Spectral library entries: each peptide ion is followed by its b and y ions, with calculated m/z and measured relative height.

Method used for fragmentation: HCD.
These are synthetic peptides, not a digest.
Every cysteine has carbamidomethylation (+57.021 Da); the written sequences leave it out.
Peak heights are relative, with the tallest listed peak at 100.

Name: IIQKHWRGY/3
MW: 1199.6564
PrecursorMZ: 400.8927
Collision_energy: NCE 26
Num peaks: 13
182.081 1 y1
227.175 4 b2
310.698 1 b5²⁺
355.234 1 b3
359.675 8 y5²⁺
395.204 3 y3
423.722 7 y6²⁺
487.751 32 y7²⁺
544.293 100 y8²⁺
581.283 12 y4
718.342 20 y5
846.437 8 y6
974.495 1 y7

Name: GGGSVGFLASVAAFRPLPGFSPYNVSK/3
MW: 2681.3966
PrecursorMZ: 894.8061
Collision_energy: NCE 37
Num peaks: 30
115.050 21 b2
147.113 26 y1
172.072 17 b3
234.145 100 y2
259.104 49 b4
333.213 39 y3
358.172 6 b5
447.256 37 y4
562.262 5 b7
610.320 5 y5
689.367 5 b15²⁺
707.372 54 y6
794.404 19 y7
804.930 5 y14²⁺
840.449 6 y15²⁺
875.967 7 y16²⁺
969.018 19 y18²⁺
1004.536 24 y19²⁺
1061.078 10 y20²⁺
1095.547 31 y10
1134.612 11 y21²⁺
1163.123 7 y22²⁺
1212.657 11 y23²⁺
1284.684 5 y25²⁺
1305.684 16 y12
1461.785 8 y13
1608.853 8 y14
1679.890 16 y15
1750.927 14 y16
1937.028 9 y18

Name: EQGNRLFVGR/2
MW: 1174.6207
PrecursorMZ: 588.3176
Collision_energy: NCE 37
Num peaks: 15
175.119 87 y1
232.140 53 y2
258.108 17 b2
331.209 46 y3
374.235 4 y6²⁺
431.256 3 y7²⁺
459.767 15 y8²⁺
478.277 77 y4
523.796 100 y9²⁺
585.274 15 b5
591.361 66 y5
698.358 12 b6
845.426 28 b7
944.495 18 b8
1001.516 32 b9

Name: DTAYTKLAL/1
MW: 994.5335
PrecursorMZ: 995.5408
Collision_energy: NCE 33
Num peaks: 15
132.102 1 y1
203.139 3 y2
217.082 17 b2
288.119 93 b3
316.223 4 y3
444.318 50 y4
451.182 62 b4
545.366 22 y5
552.230 76 b5
680.325 14 b6
708.429 5 y6
779.466 1 y7
793.409 100 b7
864.446 40 b8
880.514 1 y8

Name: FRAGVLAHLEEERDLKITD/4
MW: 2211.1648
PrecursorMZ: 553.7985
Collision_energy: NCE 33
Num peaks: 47
134.045 23 y1
216.621 1 b4²⁺
235.092 100 y2
266.156 1 b5²⁺
304.177 4 b2
322.698 6 b6²⁺
348.177 5 y3
358.216 3 b7²⁺
375.214 1 b3
426.746 75 b8²⁺
430.745 5 y7²⁺
432.235 7 b4
476.271 4 y4
483.288 20 b9²⁺
495.267 42 y8²⁺
499.923 56 y12³⁺
503.604 4 b13³⁺
523.602 14 y13³⁺
531.304 54 b5
541.946 26 b14³⁺
547.809 22 b10²⁺
559.788 5 y9²⁺
561.297 5 y14³⁺
579.641 14 b15³⁺
589.356 4 y5
612.330 29 b11²⁺
613.327 6 y16³⁺
622.339 93 b16³⁺
624.309 21 y10²⁺
637.006 6 y17³⁺
644.388 36 b6
660.034 24 b17³⁺
676.852 2 b12²⁺
680.851 39 y11²⁺
693.716 5 b18³⁺
704.383 1 y6
715.425 80 b7
749.381 20 y12²⁺
784.899 8 y13²⁺
812.416 8 b14²⁺
841.441 1 y14²⁺
852.484 6 b8
868.958 8 b15²⁺
933.005 18 b16²⁺
1118.569 1 y9
1247.611 3 y10
1360.695 2 y11

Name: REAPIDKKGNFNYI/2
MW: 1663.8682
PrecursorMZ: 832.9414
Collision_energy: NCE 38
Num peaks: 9
286.151 9 b2
357.188 15 b3
567.325 20 b5
628.841 16 b11²⁺
682.352 100 b6
685.862 18 b12²⁺
810.447 18 b7
938.542 13 b8
1109.606 10 b10

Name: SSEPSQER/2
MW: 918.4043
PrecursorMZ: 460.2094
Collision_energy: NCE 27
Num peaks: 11
175.071 10 b2
175.119 6 y1
260.130 1 y4²⁺
304.114 4 b3
304.162 5 y2
308.656 32 y5²⁺
432.220 4 y3
519.252 9 y4
616.305 100 y5
745.348 12 y6
832.380 1 y7

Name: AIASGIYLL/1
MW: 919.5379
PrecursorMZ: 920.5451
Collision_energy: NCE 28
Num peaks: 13
185.128 9 b2
245.186 7 y2
256.166 9 b3
343.198 6 b4
400.219 100 b5
408.249 13 y3
513.303 83 b6
521.333 2 y4
578.355 1 y5
665.387 7 y6
676.366 97 b7
736.424 5 y7
789.451 30 b8

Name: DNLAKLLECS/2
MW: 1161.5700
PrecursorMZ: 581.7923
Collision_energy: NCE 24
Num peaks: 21
106.050 12 y1
230.077 100 b2
266.081 98 y2
343.161 51 b3
384.734 1 b7²⁺
395.123 39 y3
414.198 26 b4
449.256 11 b8²⁺
467.257 6 y8²⁺
508.207 8 y4
524.279 2 y9²⁺
529.271 18 b9²⁺
542.293 4 b5
621.291 8 y5
655.377 14 b6
749.386 34 y6
768.461 43 b7
820.423 78 y7
897.504 64 b8
933.507 31 y8
1057.535 6 b9

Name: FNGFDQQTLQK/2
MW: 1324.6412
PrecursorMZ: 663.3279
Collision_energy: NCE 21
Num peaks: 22
147.113 36 y1
262.119 73 b2
275.171 30 y2
319.140 25 b3
388.255 20 y3
466.208 11 b4
489.303 31 y4
504.261 4 y8²⁺
532.772 19 y9²⁺
581.235 12 b5
589.794 34 y10²⁺
617.362 23 y5
709.294 4 b6
745.420 32 y6
837.353 7 b7
860.447 74 y7
938.400 5 b8
1007.516 20 y8
1051.484 8 b9
1064.537 100 y9
1178.580 6 y10
1179.543 15 b10

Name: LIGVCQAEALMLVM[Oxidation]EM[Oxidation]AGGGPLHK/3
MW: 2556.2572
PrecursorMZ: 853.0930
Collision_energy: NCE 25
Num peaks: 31
147.113 9 y1
227.175 61 b2
284.197 42 b3
383.265 22 b4
543.296 3 b5
551.330 4 y5
580.265 7 y11²⁺
608.352 4 y6
629.800 3 y12²⁺
665.373 11 y7
686.342 6 y13²⁺
736.410 5 y8
751.862 5 y14²⁺
808.404 10 y15²⁺
843.922 13 y16²⁺
871.434 3 b8
883.445 8 y9
908.444 19 y17²⁺
942.471 4 b9
943.962 25 y18²⁺
1007.992 23 y19²⁺
1012.488 7 y10
1055.555 6 b10
1088.007 61 y20²⁺
1137.541 9 y21²⁺
1159.523 12 y11
1166.052 100 y22²⁺
1186.596 9 b11
1258.592 8 y12
1371.676 5 y13
1502.716 4 y14

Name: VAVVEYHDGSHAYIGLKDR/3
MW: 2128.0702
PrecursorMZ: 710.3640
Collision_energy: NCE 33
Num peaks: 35
171.113 100 b2
175.119 44 y1
270.181 66 b3
290.146 6 y2
351.219 2 y6²⁺
369.250 8 b4
418.241 11 y3
432.751 3 y7²⁺
498.292 3 b5
531.325 3 y4
536.799 4 y9²⁺
588.346 67 y5
597.781 14 b11²⁺
608.825 17 y11²⁺
633.299 14 b12²⁺
661.356 2 b6
666.339 26 y12²⁺
701.430 43 y6
714.831 7 b13²⁺
734.868 66 y13²⁺
799.884 2 b15²⁺
816.400 66 y14²⁺
864.494 55 y7
880.921 74 y15²⁺
913.441 3 b8
930.455 84 y16²⁺
935.531 38 y8
979.990 34 y17²⁺
1015.508 17 y18²⁺
1057.495 6 b10
1072.590 15 y9
1159.622 6 y10
1216.643 29 y11
1331.670 21 y12
1468.729 3 y13

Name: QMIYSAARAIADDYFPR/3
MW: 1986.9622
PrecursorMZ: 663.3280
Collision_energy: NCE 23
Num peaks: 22
175.119 1 y1
260.106 17 b2
272.172 3 y2
373.190 10 b3
419.240 5 y3
442.201 3 y7²⁺
496.753 1 b9²⁺
498.743 1 y8²⁺
553.295 1 b10²⁺
582.303 12 y4
612.312 6 y10²⁺
646.327 1 b12²⁺
647.831 15 y11²⁺
683.349 33 y12²⁺
697.330 9 y5
726.865 83 y13²⁺
808.397 100 y14²⁺
812.357 13 y6
864.939 71 y15²⁺
883.394 27 y7
930.459 8 y16²⁺
1067.516 1 y9